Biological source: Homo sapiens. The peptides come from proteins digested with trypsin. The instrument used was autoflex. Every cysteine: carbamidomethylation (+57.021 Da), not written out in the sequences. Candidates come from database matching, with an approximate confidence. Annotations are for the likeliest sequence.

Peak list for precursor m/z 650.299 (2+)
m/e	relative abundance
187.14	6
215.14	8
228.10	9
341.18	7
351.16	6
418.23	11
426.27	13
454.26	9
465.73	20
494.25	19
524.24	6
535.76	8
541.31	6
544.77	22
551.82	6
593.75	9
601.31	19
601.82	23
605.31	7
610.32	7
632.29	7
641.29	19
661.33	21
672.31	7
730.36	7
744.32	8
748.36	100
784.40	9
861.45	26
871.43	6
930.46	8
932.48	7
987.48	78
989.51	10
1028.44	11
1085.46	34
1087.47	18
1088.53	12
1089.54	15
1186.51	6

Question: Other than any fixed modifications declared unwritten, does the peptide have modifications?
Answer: Yep: phosphorylation on S4.

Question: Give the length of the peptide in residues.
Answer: 12 residues in total.

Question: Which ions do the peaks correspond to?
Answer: y7 = 748.36, y10-H3PO4 = 987.48, y10 = 1085.46, y8 = 861.45, precursor-H3PO4 2+ 13C = 601.82, y11-H3PO4 2+ = 544.77, y6 = 661.33, y9-H3PO4 2+ = 465.73, precursor-H3PO4 2+ = 601.31, precursor-H2O 2+ = 641.29, y10-H3PO4 2+ = 494.25, y11-H3PO4 13C = 1089.54, y11-H3PO4 = 1088.53, y4 = 418.23, y9 = 1028.44, b5-H3PO4 = 454.26, b8-H3PO4 = 784.40, y11 2+ = 593.75, y9-H3PO4 = 930.46, b2 = 215.14, y7-H2O = 730.36, b4-H3PO4 = 341.18, a2 = 187.14, y11 = 1186.51, b9-H3PO4 = 871.43

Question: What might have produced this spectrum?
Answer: LTGS(ph)LSGWSSPK, 99%

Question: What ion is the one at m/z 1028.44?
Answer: m/z 1028.44 corresponds to y9, i.e. the last 9 residues (SLSGWSSPK), charge 1+.

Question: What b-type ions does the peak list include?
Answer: b2.

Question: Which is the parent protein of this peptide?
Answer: Aconitate hydratase, mitochondrial (ACO2, Q99798), residues 234 to 245.